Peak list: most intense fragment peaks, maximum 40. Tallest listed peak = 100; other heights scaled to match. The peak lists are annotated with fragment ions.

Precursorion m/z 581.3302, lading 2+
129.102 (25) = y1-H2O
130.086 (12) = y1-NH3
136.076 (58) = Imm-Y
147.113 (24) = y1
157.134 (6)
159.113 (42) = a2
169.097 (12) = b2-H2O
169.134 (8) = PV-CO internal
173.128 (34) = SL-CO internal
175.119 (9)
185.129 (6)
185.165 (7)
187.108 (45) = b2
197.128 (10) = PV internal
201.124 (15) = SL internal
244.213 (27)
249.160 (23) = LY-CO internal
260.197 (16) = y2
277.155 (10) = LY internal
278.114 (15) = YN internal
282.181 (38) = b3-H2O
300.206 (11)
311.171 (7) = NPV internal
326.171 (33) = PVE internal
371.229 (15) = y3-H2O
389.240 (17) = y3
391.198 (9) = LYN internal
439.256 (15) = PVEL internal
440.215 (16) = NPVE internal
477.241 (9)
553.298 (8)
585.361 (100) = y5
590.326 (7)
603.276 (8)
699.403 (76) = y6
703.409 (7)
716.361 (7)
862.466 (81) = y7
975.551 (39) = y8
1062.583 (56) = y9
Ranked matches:
- VSLYNPVELK | 99%
Chemical formula: C54H88N12O16
Monoisotopic mass: 1160.6441 Da
Residues whose order the peaks leave open: P6-V7

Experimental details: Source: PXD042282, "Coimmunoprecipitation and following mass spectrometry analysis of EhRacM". The sample was sourced from Entamoeba histolytica HM-1:IMSS. Conditions of this sample: strain: HM-1:IMSS; material: trophozoites; genotype: HA-EhRacM overexpression; treatment: DSP crosslinking; medium: BIS medium; extract: anti-HA co-immunoprecipitation eluate. Proteins were subjected to digestion with trypsin. The mass spectrometer used for acquisition was Orbitrap Fusion Lumos.